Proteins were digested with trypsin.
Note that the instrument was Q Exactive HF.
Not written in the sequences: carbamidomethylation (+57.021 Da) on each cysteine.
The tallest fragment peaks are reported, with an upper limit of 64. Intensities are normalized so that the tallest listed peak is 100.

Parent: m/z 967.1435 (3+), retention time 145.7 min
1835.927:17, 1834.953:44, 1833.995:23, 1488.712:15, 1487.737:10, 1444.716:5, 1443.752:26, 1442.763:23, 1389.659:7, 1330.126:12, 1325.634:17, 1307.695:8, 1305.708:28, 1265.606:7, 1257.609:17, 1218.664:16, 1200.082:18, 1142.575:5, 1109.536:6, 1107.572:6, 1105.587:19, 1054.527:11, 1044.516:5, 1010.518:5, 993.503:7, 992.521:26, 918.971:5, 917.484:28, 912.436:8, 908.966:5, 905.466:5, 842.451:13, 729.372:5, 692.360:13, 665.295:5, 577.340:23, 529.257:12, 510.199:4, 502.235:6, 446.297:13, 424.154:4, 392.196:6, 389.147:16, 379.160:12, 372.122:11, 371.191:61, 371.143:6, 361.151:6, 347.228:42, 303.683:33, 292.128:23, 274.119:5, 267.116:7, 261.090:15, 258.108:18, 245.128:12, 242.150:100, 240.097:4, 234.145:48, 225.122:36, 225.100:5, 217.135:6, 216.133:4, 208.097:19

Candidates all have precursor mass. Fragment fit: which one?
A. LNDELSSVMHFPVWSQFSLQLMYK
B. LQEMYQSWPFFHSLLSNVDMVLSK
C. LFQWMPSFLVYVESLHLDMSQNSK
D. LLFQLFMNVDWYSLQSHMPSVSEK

B, that is, LQEMYQSWPFFHSLLSNVDMVLSK. Matches among the b and y ions: 1 for A, 16 for B, 2 for C and 0 for D.

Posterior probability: 0.99
Annotation: 242.150 (b(2)), 371.191 (b(3)), 234.145 (y(2)), 347.228 (y(3)), 225.122 (b(2)-NH3), 917.484 (y(16) 2+), 1305.708 (y(12)), 577.340 (y(5)), 1442.763 (y(13)), 292.128 (int(YQ)), 1105.587 (y(10)), 258.108 (int(QE)), 1218.664 (y(11)), 389.147 (int(QEM)), 261.090 (int(EM)), 446.297 (y(4)), 692.360 (y(6)), 245.128 (int(PF)), 529.257 (int(PFFH)), 379.160 (int(YQS)), 361.151 (int(YQS-H2O)), 502.235 (b(4)), 392.196 (int(PFF)), 217.135 (int(PF-CO)), 225.100 (int(HS)), 729.372 (int(PFFHSL)), 665.295 (b(5)), 1010.518 (y(17) 2+), 905.466 (y(8)), 274.119 (int(SW)), 908.966 (y(16)-NH3 2+), 424.154 (int(EMY)), 510.199 (int(MYQS)), 216.133 (y(2)-H2O), 240.097 (int(QE-H2O))